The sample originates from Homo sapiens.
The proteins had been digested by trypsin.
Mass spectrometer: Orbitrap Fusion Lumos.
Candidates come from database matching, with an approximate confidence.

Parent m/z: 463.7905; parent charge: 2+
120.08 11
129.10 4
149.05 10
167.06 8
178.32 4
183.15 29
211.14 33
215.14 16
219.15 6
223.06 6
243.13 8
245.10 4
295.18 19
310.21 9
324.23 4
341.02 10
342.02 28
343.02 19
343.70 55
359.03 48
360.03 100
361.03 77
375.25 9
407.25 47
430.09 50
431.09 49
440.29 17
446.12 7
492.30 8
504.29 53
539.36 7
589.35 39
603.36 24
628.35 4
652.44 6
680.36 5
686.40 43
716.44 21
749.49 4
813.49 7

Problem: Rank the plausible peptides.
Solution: LPLVPM[Oxidation]LK [high]

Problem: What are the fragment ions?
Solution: y1-H2O+ = 129.10 | a2+ = 183.15 | b2+ = 211.14 | int(PLV) = 310.21 | b3+ = 324.23 | y7-CH4SO++ = 375.25 | y7++ = 407.25 | y4-CH4SO+ = 440.29 | y4+ = 504.29 | y5-CH4SO+ = 539.36 | y5+ = 603.36 | y6-CH4SO+ = 652.44 | y6+ = 716.44 | y7-CH4SO+ = 749.49 | y7+ = 813.49